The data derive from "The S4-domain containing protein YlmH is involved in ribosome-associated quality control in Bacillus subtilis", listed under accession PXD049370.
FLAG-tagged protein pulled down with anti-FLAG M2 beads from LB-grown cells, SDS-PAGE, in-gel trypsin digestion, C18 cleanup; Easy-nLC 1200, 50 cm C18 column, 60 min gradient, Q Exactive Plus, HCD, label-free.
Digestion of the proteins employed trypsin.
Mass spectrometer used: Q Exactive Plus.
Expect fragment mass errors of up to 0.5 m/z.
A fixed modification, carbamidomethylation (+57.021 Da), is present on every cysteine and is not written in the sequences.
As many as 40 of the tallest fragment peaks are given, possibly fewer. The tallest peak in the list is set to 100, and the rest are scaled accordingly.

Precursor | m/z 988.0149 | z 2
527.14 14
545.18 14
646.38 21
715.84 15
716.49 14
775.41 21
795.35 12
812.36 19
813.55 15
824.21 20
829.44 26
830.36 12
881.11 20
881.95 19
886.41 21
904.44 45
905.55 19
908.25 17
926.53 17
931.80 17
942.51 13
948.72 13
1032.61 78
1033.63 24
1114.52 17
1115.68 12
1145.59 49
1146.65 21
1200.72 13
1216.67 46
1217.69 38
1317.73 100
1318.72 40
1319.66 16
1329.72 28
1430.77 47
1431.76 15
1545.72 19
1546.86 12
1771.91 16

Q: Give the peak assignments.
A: 1317.73 y12; 1032.61 y9; 1145.59 y10; 1430.77 y13; 1216.67 y11; 904.44 y8; 1318.72 y12 13C; 1217.69 y11 13C; 1329.72 b12; 1033.63 y9 13C; 1146.65 y10 13C; 886.41 y8-H2O; 646.38 y6; 775.41 y7; 824.21 y15²⁺; 881.11 y16²⁺; 1545.72 y14; 812.36 b8-H2O; 905.55 y8 13C; 926.53 b9-NH3; 931.80 y17²⁺; 1771.91 b16; 715.84 y13²⁺; 1431.76 y13 13C; 545.18 b5; 1200.72 b11; 1546.86 y14 13C

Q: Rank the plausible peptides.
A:
1. LTNTDITALKEEAEELGK (secure, 99%)

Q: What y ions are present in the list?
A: y6, y7, y8, y9, y10, y11, y12, y13, y14, y15, y16 and y17.

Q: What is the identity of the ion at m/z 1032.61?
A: m/z 1032.61 is assigned as y9, that is, the last 9 residues (KEEAEELGK), charge 1+.

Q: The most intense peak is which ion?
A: The identity of the m/z 1317.73 peak is y12: the last 12 residues (TALKEEAEELGK), charge 1+.

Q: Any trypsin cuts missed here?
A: 1 (after K10).